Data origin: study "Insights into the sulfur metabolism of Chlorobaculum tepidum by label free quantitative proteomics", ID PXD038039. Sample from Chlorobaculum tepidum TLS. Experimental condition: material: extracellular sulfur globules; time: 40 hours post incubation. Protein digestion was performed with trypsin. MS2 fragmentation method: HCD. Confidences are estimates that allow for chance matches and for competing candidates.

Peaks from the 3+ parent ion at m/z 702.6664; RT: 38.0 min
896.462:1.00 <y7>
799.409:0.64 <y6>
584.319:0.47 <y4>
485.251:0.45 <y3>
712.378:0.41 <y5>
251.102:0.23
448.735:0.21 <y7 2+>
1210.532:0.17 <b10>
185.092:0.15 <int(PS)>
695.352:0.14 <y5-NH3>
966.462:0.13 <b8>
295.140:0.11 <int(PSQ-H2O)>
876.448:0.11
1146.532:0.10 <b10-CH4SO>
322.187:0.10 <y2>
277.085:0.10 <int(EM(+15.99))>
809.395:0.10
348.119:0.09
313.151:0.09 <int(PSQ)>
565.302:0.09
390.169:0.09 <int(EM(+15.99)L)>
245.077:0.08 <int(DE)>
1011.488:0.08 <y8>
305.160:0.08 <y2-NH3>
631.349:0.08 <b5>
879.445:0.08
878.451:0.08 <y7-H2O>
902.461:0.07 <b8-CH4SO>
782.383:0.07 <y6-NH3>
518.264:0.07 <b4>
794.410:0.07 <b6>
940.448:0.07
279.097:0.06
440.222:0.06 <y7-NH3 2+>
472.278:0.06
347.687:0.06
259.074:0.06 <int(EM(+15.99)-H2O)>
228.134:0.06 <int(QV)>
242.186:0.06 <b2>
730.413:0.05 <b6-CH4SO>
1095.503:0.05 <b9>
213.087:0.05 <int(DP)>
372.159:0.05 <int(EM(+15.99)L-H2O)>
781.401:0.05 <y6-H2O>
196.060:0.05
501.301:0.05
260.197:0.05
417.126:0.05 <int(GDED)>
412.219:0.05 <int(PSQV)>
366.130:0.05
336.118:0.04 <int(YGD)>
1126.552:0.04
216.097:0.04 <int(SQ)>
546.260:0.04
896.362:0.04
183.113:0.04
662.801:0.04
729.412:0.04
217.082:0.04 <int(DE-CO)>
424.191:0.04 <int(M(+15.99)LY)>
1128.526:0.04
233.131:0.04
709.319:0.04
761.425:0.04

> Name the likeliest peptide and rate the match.
- LKEM(+15.99)LYGDEDPSQVYFR, probability 99%
Probably co-isolated: DYSVDM(+15.99)ISAM(+15.99)IK/2 at m/z 702.82, with 260.20 [y2], 279.10 [b2], 366.13 [b3], 565.30 [y5], 940.45 [y8], 1126.55 [y10]